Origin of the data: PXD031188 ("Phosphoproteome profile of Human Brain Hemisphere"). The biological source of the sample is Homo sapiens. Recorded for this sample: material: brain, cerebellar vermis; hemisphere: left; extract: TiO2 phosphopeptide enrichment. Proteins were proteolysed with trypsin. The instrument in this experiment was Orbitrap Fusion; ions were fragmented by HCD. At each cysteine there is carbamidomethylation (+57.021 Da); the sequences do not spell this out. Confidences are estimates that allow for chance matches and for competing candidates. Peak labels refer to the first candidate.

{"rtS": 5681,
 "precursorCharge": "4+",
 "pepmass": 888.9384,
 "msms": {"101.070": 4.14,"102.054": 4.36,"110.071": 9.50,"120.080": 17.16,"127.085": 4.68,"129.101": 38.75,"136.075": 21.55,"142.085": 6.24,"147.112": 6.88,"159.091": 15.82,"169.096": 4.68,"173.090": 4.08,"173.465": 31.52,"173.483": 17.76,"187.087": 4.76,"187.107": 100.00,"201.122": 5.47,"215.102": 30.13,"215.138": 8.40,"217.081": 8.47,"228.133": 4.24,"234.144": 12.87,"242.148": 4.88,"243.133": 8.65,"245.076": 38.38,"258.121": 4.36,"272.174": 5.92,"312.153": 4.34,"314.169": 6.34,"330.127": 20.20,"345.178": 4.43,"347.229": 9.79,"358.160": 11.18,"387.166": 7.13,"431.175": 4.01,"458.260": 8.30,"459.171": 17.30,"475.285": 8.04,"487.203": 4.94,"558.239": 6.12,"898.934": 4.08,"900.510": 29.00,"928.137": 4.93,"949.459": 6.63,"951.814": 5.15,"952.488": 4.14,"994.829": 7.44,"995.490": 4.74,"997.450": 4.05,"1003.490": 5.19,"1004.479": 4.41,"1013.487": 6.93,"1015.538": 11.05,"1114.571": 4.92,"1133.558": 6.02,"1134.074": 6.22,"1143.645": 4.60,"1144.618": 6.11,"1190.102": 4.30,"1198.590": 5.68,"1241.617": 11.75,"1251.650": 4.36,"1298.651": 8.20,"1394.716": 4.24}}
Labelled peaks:
101.070: Q immonium
102.054: E immonium
129.101: y1-H2O
136.075: Y immonium
147.112: y1
159.091: W immonium
173.090: int. TA
187.107: a2
201.122: int. IS
215.102: b2
215.138: int. EI-CO
217.081: int. SE
228.133: int. NI
234.144: y2
242.148: int. LQ
243.133: int. EI
245.076: int. DE
258.121: int. AW
314.169: int. IEA
330.127: b3
345.178: int. SEK
347.229: y3
358.160: int. DEI
387.166: int. EAW
431.175: a4
458.260: y4-NH3
459.171: b4
475.285: y4
487.203: int. DEIE
900.510: y8
949.459: b17-H2O^2
1004.479: y18-NH3^2
1015.538: y9
1241.617: y22^2
What it could be:
1. DVDEIEAWISEKLQTASDESYKDPTNIQLSK: 90%
Molecular formula: C154H242N38O58 | Calculated mass: 3551.7155 Da | Error: +2.5 ppm | Explained intensity: 69% | Backbone bonds with an ion: 10 of 30 | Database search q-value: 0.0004 | Stretches of unproven order: D1-V2, I5-I9, S10-K22, P24-I27